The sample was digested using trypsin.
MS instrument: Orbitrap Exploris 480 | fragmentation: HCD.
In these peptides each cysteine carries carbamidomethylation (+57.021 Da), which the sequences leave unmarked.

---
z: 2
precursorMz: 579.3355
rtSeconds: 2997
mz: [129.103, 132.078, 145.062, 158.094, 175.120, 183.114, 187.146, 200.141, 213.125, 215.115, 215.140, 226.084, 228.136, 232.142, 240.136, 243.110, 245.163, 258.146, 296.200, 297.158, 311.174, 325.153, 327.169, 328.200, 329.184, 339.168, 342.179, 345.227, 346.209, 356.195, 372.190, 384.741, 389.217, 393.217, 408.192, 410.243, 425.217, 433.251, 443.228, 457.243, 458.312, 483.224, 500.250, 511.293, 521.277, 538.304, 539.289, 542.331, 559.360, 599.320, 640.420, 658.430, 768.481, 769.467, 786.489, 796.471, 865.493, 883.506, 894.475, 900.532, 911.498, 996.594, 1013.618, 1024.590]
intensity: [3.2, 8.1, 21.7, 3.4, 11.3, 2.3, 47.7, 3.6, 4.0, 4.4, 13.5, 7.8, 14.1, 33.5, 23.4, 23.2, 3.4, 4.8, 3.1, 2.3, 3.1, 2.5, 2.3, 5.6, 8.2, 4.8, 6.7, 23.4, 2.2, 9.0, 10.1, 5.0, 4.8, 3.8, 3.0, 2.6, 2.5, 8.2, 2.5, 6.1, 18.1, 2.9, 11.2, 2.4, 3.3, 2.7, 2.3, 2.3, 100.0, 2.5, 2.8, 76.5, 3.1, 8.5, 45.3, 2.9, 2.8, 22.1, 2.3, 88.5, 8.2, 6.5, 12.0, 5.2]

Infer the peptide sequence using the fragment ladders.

Precursor: m/z 579.3355; charge: 2+; neutral mass: 1156.656 Da.

y ladder, read from the C-terminal end, beginning with water plus a proton (19.018):
y1 175.120: +156.102 = R
y2 232.142: +57.022 = G
y3 345.227: +113.085 = L/I
y4 458.312: +113.085 = L/I
y5 559.360: +101.048 = T
y6 658.430: +99.070 = V
y7 786.489: +128.059 = Q
y8 900.532: +114.043 = N
y9 1013.618: +113.086 = L/I
From: last y ion; to: whole peptide (MH+); difference: 144.05 = a mass that would fit G + S

With a proton (1.007) as the starting point, the b ladder from the N-terminus reads:
b(n) 145.062: +144.055 = a mass that would fit G + S
b(n) 258.146: +113.084 = L/I
b(n) 372.190: +114.044 = N
b(n) 500.250: +128.060 = Q
b(n) 599.320: +99.070 = V

What the steps support is [gap 144.055]LNQVTLLGR; they leave the rest open. Read L as L or I.

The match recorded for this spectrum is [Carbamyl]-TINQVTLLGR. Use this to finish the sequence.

[Carbamyl]-T weighs 144.053, for the gap of 144.055.
The peptide's calculated mass is 1156.656 Da.

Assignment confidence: 90%
Explained peaks: y5 (559.360), y8 (900.532), y6 (658.430), int. TL-CO (187.146), y7 (786.489), y2 (232.142), y3 (345.227), b2-H2O (240.136), int. NQ (243.110), y8-NH3 (883.506), b1 (145.062), y4 (458.312), int. IN (228.136), int. TL (215.140), y9 (1013.618), y1 (175.120), b4 (500.250), b3 (372.190), int. INQ (356.195), y7-NH3 (769.467), int. QVT (329.184), int. NQV (342.179), y9-NH3 (996.594), y3-NH3 (328.200), y7-H2O^2+ (384.741), b2 (258.146), y2-NH3 (215.115), int. IN-CO (200.141), y1-NH3 (158.094), int. QVT-H2O (311.174), y7-H2O (768.481), b4-NH3 (483.224), y6-H2O (640.420), int. NQVT (443.228), b5 (599.320), y5-NH3 (542.331)